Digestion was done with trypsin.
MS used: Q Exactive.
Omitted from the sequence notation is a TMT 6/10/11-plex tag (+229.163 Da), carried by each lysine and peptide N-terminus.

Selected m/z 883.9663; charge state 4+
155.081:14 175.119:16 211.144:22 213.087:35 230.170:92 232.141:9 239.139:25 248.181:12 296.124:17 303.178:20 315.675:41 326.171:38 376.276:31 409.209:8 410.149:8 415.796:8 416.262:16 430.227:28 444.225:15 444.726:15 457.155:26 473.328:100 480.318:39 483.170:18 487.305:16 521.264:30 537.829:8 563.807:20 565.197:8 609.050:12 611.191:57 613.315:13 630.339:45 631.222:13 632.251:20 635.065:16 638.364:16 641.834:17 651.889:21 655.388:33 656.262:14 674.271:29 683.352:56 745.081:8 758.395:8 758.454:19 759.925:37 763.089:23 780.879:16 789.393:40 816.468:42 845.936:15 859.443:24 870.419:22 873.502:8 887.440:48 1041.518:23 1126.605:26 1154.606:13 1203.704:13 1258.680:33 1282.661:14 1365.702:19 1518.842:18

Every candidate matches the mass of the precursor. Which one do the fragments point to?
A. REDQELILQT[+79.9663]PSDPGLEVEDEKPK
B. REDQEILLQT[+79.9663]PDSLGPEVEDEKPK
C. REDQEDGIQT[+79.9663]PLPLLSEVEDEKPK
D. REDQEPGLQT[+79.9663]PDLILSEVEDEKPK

D. Series b and y, matched ions: 12 for A, 12 for B, 16 for C and 20 for D.

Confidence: 99%
Annotated peaks: [(376.276, "y1"), (473.328, "y2"), (415.796, "y3 2+"), (480.318, "y4 2+"), (537.829, "y5 2+"), (1203.704, "y6"), (651.889, "y7 2+"), (1518.842, "y9"), (759.925, "y9 2+"), (816.468, "y10 2+"), (630.339, "b3"), (315.675, "b3 2+"), (758.395, "b4"), (887.440, "b5"), (444.225, "b5 2+"), (1041.518, "b7"), (521.264, "b7 2+"), (1154.606, "b8"), (1282.661, "b9"), (641.834, "b9 2+"), (613.315, "b3-NH3"), (870.419, "b5-NH3"), (1365.702, "b10-H3PO4"), (683.352, "b10-H3PO4 2+"), (789.393, "b12-H3PO4 2+"), (845.936, "b13-H3PO4 2+"), (859.443, "a5"), (1126.605, "a8"), (155.081, "internal PG"), (213.087, "internal PD"), (326.171, "internal PDL"), (487.305, "internal EK"), (230.170, "cleaved tag"), (444.726, "b5 2+ isotope")]